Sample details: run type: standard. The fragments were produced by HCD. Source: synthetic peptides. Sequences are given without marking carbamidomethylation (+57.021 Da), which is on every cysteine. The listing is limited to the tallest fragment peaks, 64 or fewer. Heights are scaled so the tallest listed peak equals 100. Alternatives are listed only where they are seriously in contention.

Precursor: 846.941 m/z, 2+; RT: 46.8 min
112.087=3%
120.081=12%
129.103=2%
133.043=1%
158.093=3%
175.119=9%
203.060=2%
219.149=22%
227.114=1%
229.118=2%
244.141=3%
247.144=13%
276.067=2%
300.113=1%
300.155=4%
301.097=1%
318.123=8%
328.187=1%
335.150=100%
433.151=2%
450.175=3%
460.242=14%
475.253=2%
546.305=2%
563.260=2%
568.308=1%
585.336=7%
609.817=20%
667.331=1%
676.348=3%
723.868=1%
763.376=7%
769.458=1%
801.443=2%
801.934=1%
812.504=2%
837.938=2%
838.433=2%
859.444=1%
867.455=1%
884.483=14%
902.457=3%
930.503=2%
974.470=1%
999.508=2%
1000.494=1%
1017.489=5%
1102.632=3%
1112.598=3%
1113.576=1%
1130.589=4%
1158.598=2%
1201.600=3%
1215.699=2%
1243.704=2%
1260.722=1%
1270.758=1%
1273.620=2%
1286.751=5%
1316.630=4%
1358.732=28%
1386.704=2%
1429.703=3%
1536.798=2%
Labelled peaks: 175.12 = y1, 335.15 = y2, 450.18 = y3, 563.26 = y4, 676.35 = y5, 763.38 = y6, 460.24 = y7²⁺, 609.82 = y10²⁺, 667.33 = y11²⁺, 723.87 = y12²⁺, 247.14 = b2, 475.25 = b4, 930.50 = b8, 1243.70 = b11, 1358.73 = b12, 158.09 = y1-NH3, 318.12 = y2-NH3, 433.15 = y3-NH3, 902.46 = y7-NH3, 1201.60 = y10-NH3, 1316.63 = y11-NH3, 1429.70 = y12-NH3, 219.15 = a2, 837.94 = precursor-H2O²⁺, 838.43 = precursor-NH3²⁺, 229.12 = internal-LD, 244.14 = internal-RS, 276.07 = internal-DC, 300.16 = internal-LDA, 328.19 = internal-VLD, 112.09 = imm(R-NH3), 120.08 = imm(F), 133.04 = imm(C(cam))
Ranking:
* FVLDALDRSIIDCR - very strong
Modifications: only the fixed ones
Formula: C73H121N21O23S
Monoisotopic mass: 1691.8665 Da
Explained intensity: 79%
Bonds covered: 10 of 13
Observed mass: 1691.867 Da
Order taken from the database: F1-V2, A5-D7